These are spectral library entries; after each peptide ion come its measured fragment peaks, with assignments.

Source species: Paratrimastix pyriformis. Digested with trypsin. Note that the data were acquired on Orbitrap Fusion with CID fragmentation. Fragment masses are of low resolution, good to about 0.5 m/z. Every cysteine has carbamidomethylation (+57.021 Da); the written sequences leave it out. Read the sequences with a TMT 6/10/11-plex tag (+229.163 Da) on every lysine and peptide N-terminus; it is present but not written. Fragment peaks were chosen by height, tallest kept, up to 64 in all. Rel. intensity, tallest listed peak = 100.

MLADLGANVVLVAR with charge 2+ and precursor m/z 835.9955
333.32 8 a1
361.20 21 b1
446.32 6 a2
451.11 4
474.25 19 b2
508.20 5
545.29 14 b3
557.73 30 y5
607.35 10
660.24 100 b4
661.00 4
661.67 6
729.40 4
730.50 8
731.22 5
762.16 4
770.23 6
773.39 16 b5
774.38 9 b5 isotope
776.28 5
777.10 4
803.54 4
804.51 5
809.50 5
810.86 4
815.48 8
818.20 8
820.70 4
821.56 4
823.99 11
824.63 10 y8-NH3
826.97 21 parent-H2O^2+
827.93 4
830.44 3 b6
840.13 4
871.52 4
898.49 29 y9
899.93 8
901.53 7 b7
927.35 4
948.00 4
956.38 5
984.78 4
989.31 7
990.23 4
1011.81 94 y10
1013.41 8
1015.48 9 b8
1114.74 8 b9
1126.67 22 y11
1127.36 5
1197.94 29 y12
1213.80 14 b10
1214.55 3
1310.98 22 y13
1311.95 6 y13 isotope
1326.85 6 b11
1425.88 4 b12
1441.87 10
1496.94 5 b13
1512.91 14
1513.95 12
1515.88 4
1516.98 8
Confidence: 99%

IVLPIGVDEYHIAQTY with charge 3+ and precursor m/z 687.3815
283.21 15 y2
326.81 4
375.15 2
376.16 6
393.18 6 y3-H2O
394.13 1 y3-H2O isotope
411.54 11 y3
442.38 1
447.32 2
461.37 6
464.22 2
474.25 2
475.34 2
482.24 2 y4
550.63 2
554.58 2
555.38 10 b3
561.30 2 y9-H2O^2+
564.11 1
577.15 2
583.19 3
593.36 4
595.37 3 y5
610.73 2
611.75 2
612.40 3
613.64 8
617.68 4
621.10 11
627.01 43
627.97 2
639.33 4 y11-H2O^2+
648.28 2
664.87 2
666.13 7
669.71 6
675.68 100
676.90 5
678.32 2
714.54 3 y6-H2O
732.30 2
733.46 13 b11^2+
765.51 8 b5
790.02 15 b12^2+
822.72 10 b6
824.61 1
825.51 61 b13^2+
877.58 3 y7-H2O
889.69 94 b14^2+
895.69 3 y7
899.43 3
900.46 3
918.06 2
921.56 2 b7
922.44 2
931.22 14 b15-H2O^2+
940.06 53 b15^2+
941.13 5
942.10 2
1006.53 2
1121.58 3 y9-H2O
1122.48 2 y9-H2O isotope
1139.53 2 y9
1277.79 1
Confidence: 99%

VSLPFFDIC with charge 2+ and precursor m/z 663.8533
185.13 4
292.23 9 y2
329.37 3 b1
330.11 3
376.18 3
397.78 3
407.18 12 y3
415.16 4
451.26 3
458.98 2
460.61 13
495.28 4
506.94 8
510.41 3
518.58 46
528.26 6
529.30 63 b3
530.15 4 b3 isotope
532.64 4
539.93 7
542.30 6
549.09 5
554.16 21 y4
555.15 4 y4 isotope
559.03 4
560.83 14
565.64 4
566.70 2
574.84 79
575.94 9
585.34 3
595.02 4
597.25 9
598.42 5
607.40 3
617.01 6
623.33 4
632.05 3
636.74 3
645.16 3
648.47 4
649.40 3
654.99 13 parent-H2O^2+
656.97 7
715.13 5
715.75 3
773.49 25 b5
777.28 5
798.21 56 y6
818.87 4
858.43 5
886.25 3
911.20 4
920.51 34 b6
922.42 4
928.11 3
998.39 3 y8
1000.32 3
1034.35 3
1035.58 65 b7
1036.63 6 b7 isotope
1147.43 4
1148.73 100 b8
1149.73 16 b8 isotope
Confidence: 99%

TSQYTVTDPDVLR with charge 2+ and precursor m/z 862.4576
387.36 18 y3
485.28 1
518.49 1
546.17 2 b3
582.24 2 y5-NH3
599.36 95 y5
602.45 2
633.34 1
709.34 3 b4
718.90 2
754.96 1
766.36 1
769.04 1
782.29 1
783.58 1
787.69 1
800.71 2
808.37 3
810.43 3 b5
814.23 1
815.28 2
830.52 2
831.87 2
841.25 2
843.98 1
844.68 3
849.35 1
851.04 10
853.46 6 parent-H2O^2+
891.56 1
909.49 4 b6
1010.67 3 b7
1015.73 2
1081.49 1
1107.69 4 b8-H2O
1124.77 4
1125.61 100 b8
1126.55 9 b8 isotope
1127.69 3
1178.71 2
1337.84 7 b10
1338.94 1 b10 isotope
1348.17 1
1393.88 3 y12
1436.80 1
1494.98 2
1549.96 1
1568.03 2
1568.90 1
Confidence: 99%